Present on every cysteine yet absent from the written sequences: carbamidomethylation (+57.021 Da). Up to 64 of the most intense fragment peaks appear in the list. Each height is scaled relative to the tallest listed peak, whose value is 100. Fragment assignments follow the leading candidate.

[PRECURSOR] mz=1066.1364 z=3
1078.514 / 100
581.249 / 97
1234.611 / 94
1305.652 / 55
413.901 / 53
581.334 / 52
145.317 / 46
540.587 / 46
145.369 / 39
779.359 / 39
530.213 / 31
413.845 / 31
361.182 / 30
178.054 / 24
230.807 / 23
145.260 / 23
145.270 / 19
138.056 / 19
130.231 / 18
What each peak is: {"361.182": "y_3 +GER", "779.359": "y_6 +TW[Dioxidation]V", "1078.514": "y_9 +ADL", "1234.611": "y_11 +GV", "1305.652": "y_12 +A"}
Hits:
* DPCAAPNEGFCSAGVQTEAGVADLTW[Dioxidation]VGER | 40%

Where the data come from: The biological source of the sample is Homo sapiens. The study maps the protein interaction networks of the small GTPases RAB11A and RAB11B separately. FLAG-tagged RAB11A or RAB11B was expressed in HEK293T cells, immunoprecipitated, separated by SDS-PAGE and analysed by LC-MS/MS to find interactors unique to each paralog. Conditions of this sample: strain: HEK293T; material: cell lysate immunoprecipitate; genotype: transient overexpression of 3xFLAG-RAB11A; treatment: pull-down bait: FLAG-RAB11A; extract: anti-FLAG M2 immunoprecipitate, SDS-PAGE in-gel trypsin digest. For digestion, trypsin was used. The instrument was Q Exactive HF, and the fragmentation method was HCD.